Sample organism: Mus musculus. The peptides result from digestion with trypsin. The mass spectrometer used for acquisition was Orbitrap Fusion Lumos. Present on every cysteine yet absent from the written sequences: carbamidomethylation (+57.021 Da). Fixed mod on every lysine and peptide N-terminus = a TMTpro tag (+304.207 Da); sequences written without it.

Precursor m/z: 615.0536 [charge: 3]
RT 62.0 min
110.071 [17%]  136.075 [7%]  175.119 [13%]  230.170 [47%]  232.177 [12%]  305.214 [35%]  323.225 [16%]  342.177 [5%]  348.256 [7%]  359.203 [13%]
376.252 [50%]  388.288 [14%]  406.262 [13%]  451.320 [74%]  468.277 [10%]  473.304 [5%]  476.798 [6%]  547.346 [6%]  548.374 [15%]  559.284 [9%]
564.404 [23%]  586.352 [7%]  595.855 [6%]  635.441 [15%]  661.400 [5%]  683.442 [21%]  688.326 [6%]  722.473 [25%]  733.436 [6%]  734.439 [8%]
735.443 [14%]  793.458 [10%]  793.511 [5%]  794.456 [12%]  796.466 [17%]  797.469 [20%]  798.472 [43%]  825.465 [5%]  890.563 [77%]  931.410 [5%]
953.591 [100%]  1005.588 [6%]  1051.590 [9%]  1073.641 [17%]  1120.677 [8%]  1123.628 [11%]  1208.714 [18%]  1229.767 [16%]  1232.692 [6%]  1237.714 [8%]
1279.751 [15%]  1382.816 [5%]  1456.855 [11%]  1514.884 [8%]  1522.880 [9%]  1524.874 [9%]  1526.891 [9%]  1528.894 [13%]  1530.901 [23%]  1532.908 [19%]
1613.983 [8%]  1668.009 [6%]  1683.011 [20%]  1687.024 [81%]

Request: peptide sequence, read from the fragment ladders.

At charge 3+, a precursor m/z of 615.0536 gives a neutral mass of 1842.139 Da.

The y ladder begins at 19.018 (water plus a proton) and is read from the C-terminus:
y1 451.320: +432.302 = K(+304.21)
y2 564.404: +113.084 = L/I
y3 635.441: +71.037 = A
y4 722.473: +87.032 = S
y5 793.511: +71.038 = A
y6 890.563: +97.052 = P
y7 1005.588: +115.025 = D
Subtract the last y ion from the whole peptide (MH+): 837.56 = a gap that fits K(+304.21) + T, after taking off the terminal +304.21 (order open)

For the b series, read from the N-terminus and start from a proton (1.007):
b1 406.262: +405.255 = T with the terminal +304.21
b3 953.591: +547.329 = a gap that fits D + K(+304.21) (order open)
b ion 1208.714: +255.123 = unidentified residues
b ion 1279.751: +71.037 = A
Gap from the last b ion to MH+ - H2O: 545.38 = a gap that fits K(+304.21) + L/I (order open)

The complement of y 1005.588 lies 432.30 from b 406.262: K(+304.21)

We match the spectrum to TKDPASALK, calculated mass 1842.140 Da. The mass differences alone cannot distinguish L from I.

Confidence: 0.99
Assignments: {"y1": 451.320, "y2": 564.404, "y3": 635.441, "y4": 722.473, "y5": 793.511, "y6": 890.563, "y7": 1005.588, "b1": 406.262, "b3": 953.591, "b6": 1208.714, "b7": 1279.751, "b6-H2O++": 595.855, "whole tag": 305.214}